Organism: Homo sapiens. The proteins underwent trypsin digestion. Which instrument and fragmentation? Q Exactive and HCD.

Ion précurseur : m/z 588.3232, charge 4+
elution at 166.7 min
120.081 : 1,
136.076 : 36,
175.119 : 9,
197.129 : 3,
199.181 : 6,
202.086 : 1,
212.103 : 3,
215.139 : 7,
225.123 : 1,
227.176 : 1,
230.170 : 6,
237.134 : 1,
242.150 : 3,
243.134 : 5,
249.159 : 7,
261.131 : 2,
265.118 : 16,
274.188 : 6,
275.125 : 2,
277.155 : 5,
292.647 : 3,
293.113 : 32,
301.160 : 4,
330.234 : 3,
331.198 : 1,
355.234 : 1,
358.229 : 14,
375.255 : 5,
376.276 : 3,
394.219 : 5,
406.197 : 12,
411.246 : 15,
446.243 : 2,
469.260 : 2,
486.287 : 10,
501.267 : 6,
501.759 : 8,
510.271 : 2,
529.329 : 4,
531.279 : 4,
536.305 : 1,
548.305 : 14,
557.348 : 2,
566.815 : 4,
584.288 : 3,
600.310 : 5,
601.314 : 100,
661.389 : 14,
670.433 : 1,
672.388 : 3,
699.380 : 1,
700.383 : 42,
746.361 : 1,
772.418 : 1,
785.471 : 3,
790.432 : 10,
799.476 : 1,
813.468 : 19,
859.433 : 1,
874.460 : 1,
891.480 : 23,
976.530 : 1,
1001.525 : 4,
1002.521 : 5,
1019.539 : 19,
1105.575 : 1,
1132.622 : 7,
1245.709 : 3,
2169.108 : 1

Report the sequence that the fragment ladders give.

With m/z 588.3232 and charge 4+, the precursor has a neutral mass of 2349.264 Da.

y series (read from the C-terminus; start 19.018, water plus a proton):
y1 175.119: +156.101 = R
y2 274.188: +99.069 = V
y3 411.246: +137.058 = H
y4 548.305: +137.059 = H
y5 661.389: +113.084 = L/I
y6 790.432: +129.043 = E
y7 891.480: +101.048 = T
y8 1019.539: +128.059 = Q
y9 1132.622: +113.083 = L/I
y10 1245.709: +113.087 = L/I
MH+ minus the last y ion: 1104.56 = unidentified residues

For the b series, read from the N-terminus and start from a proton (1.007):
b1 358.229: +357.222 = Q with the terminal +229.16
b2 486.287: +128.058 = Q
b3 601.314: +115.027 = D
b4 700.383: +99.069 = V
b5 813.468: +113.085 = L/I
b6 976.530: +163.062 = Y
b7 1105.575: +129.045 = E

The match is the peptide [+229.1629]-QQDVIYELIQTELHHVR. Its calculated mass is 2349.264 Da. The masses do not tell L from I, so that choice is not read from the ladders.

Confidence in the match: very high, 99%
Interpreted peaks:
ion	m/z
b3	601.314
b4	700.383
imm. Y	136.076
int(YE)	293.113
y7	891.480
y8	1019.539
b5	813.468
int(YE-28)	265.118
y3	411.246
b1	358.229
y5	661.389
y4	548.305
int(IYE)	406.197
y6	790.432
b2	486.287
y1	175.119
y8-17(2+)	501.759
int(IY-28)	249.159
y9	1132.622
int(EL-28)	215.139
int(LI-28)	199.181
tag ion	230.170
y2	274.188
y8-18(2+)	501.267
y3-17	394.219
int(EL)	243.134
int(IY)	277.155
y8-18	1001.525
y4-17	531.279
y9(2+)	566.815
a4	672.388
a1	330.234
int(IQ)	242.150
a5	785.471
b3-17	584.288
y10	1245.709
y7(2+)	446.243
b2-17	469.260
y8(2+)	510.271
int(HH)	275.125
y7-17	874.460
int(LIQ)	355.234
y6-18	772.418
y5(2+)	331.198
b7	1105.575
int(EL-18)	225.123
int(HV)	237.134
b6	976.530
int(LI)	227.176